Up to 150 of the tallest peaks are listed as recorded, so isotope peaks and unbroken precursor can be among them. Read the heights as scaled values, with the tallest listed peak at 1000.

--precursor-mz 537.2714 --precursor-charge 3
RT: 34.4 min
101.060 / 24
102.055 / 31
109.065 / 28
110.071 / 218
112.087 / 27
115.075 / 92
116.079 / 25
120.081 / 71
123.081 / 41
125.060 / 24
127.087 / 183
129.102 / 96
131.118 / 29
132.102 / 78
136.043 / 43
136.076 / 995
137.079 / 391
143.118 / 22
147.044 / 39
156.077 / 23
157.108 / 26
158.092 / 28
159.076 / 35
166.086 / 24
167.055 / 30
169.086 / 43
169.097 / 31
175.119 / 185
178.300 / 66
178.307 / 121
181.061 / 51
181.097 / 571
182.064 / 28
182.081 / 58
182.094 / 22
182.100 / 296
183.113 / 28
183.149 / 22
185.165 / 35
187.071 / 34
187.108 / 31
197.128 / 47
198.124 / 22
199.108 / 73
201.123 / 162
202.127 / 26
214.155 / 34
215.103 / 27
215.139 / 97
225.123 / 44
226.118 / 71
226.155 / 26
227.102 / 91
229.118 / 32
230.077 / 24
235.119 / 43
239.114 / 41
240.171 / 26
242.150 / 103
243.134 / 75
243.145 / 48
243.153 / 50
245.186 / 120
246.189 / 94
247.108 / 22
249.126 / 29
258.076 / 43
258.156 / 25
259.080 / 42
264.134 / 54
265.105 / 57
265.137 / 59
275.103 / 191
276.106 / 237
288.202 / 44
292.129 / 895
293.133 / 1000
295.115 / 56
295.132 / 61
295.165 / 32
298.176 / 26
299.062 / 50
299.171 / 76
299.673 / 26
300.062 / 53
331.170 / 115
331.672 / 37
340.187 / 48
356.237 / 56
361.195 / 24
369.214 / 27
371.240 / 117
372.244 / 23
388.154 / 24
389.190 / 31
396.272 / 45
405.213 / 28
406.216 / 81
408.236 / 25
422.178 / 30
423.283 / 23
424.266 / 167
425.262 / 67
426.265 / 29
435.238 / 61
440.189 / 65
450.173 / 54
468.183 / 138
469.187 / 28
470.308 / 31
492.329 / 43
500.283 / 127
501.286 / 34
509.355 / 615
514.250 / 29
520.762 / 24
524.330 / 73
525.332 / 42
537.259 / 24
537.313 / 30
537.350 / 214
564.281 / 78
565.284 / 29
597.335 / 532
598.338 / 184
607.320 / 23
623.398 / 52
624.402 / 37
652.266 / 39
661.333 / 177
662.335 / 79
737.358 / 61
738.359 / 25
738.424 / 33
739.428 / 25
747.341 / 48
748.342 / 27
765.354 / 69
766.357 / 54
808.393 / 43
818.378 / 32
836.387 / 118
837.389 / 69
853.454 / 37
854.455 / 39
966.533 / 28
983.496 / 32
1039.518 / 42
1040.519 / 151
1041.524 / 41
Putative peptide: NDTHPSLAIPELM[Oxidation]R
Assignment confidence: fairly high, 90%
Next best: n/a
Chemical formula: C68H112N20O23S | Calculated mass: 1608.7930 Da | Precursor mass error: -0.4 ppm | Bonds covered: 9 of 13 | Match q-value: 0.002 | Peptide ends: one end was not made by the enzyme | Order not shown by the fragments: N1-D2, T3-H4, P5-S6, L12-M13
Ion assignments: 175.12 [y1 +R]; 435.24 [y3 +LM[Oxidation]]; 564.28 [y4 +E]; 661.33 [y5 +P]; 331.17 [y5++]; 230.08 [b2 +ND]; 468.18 [b4 +TH]; 652.27 [b6 +PS]; 765.35 [b7 +L]; 836.39 [b8 +A]; 157.11 [y1-H2O]; 158.09 [y1-NH3]; 258.16 [y2-CH4SO]; 371.24 [y3-CH4SO]; 500.28 [y4-CH4SO]; 597.34 [y5-CH4SO]; 299.17 [y5-CH4SO++]; 450.17 [b4-H2O]; 747.34 [b7-H2O]; 818.38 [b8-H2O]; 440.19 [a4]; 737.36 [a7]; 808.39 [a8]; 102.06 [immonium E]; 110.07 [immonium H]; 112.09 [immonium R-NH3]; 299.67 [y5-CH4SO++ isotope]; 331.67 [y5++ isotope]; 372.24 [y3-CH4SO isotope]; 469.19 [b4 isotope]; 501.29 [y4-CH4SO isotope]; 565.28 [y4 isotope]; 598.34 [y5-CH4SO isotope]; 662.34 [y5 isotope]; 738.36 [a7 isotope]; 748.34 [b7-H2O isotope]; 766.36 [b7 isotope]; 837.39 [b8 isotope]

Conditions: Organism of origin: Scylla paramamosain. The digest was prepared with trypsin. Fragmentation: HCD; instrument: Orbitrap Fusion Lumos.